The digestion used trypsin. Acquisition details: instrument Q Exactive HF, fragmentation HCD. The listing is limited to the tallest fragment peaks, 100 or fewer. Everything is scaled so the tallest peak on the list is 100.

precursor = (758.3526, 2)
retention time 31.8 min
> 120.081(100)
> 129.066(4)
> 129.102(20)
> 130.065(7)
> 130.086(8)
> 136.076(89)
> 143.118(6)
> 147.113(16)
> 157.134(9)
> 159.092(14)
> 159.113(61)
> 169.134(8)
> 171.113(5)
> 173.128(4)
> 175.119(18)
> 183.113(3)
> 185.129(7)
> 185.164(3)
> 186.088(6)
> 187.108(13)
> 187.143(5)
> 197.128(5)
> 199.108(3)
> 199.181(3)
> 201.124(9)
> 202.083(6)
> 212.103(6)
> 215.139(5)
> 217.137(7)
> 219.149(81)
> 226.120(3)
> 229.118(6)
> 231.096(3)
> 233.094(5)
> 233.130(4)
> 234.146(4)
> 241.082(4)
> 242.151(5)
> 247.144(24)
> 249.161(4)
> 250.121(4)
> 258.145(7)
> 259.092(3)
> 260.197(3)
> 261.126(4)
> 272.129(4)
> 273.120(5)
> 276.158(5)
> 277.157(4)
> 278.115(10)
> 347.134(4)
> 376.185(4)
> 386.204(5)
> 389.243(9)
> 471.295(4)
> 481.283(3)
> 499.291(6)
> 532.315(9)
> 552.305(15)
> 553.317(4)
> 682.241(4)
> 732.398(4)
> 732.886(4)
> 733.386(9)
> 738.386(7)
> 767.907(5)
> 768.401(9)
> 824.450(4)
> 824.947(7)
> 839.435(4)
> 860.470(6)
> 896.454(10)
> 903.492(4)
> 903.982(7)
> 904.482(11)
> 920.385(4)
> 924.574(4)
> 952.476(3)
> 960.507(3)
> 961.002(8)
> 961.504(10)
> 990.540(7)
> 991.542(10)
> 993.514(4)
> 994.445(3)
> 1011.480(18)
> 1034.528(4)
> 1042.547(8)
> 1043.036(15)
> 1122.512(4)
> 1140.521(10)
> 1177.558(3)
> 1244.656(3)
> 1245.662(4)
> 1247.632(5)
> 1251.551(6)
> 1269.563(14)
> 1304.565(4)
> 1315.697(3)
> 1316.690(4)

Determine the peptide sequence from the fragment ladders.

Precursor m/z = 758.3526, charge = 2+, neutral mass = 1514.691 Da.

y ions, from the C-terminus, starting at water plus a proton (19.018):
y1 147.113: +128.095 = K
y2 276.158: +129.045 = E
y3 389.243: +113.085 = L/I
y4 552.305: +163.062 = Y
y5 738.386: +186.081 = W
y6 839.435: +101.049 = T
y7 896.454: +57.019 = G
y8 1011.480: +115.026 = perhaps D
y9 1140.521: +129.041 = E
y10 1269.563: +129.042 = E
Remainder from the last y ion to MH+: 246.13 = a gap consistent with F + V

Stepping through the b ions from the N-terminus, beginning from a proton (1.007):
b2 247.144: +246.137 = a gap consistent with F + V
b3 376.185: +129.041 = E

What the steps support is (246.137 Da)EE(115.026 Da)GTWYLEK; they leave the rest open. Any L could be I.

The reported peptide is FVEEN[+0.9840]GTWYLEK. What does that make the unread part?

246.137 = FV (calculated 246.137)
115.026 = N[+0.9840] (calculated 115.027)
Calculated mass 1514.693 Da; observed 1514.691 Da.

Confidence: high, 99%
What each peak is:
120.081 → imm(F)
129.102 → y1-H2O
130.086 → y1-NH3
136.076 → imm(Y)
147.113 → y1
159.092 → imm(W)
201.124 → VE-CO internal
219.149 → a2
229.118 → VE internal
231.096 → EE-CO internal
241.082 → EE-H2O internal
247.144 → b2
249.161 → YL-CO internal
258.145 → y2-H2O
259.092 → EE internal
276.158 → y2
277.157 → YL internal
376.185 → b3
389.243 → y3
552.305 → y4
738.386 → y5
839.435 → y6
896.454 → y7
994.445 → y8-NH3
1011.480 → y8
1122.512 → y9-H2O
1140.521 → y9
1251.551 → y10-H2O
1269.563 → y10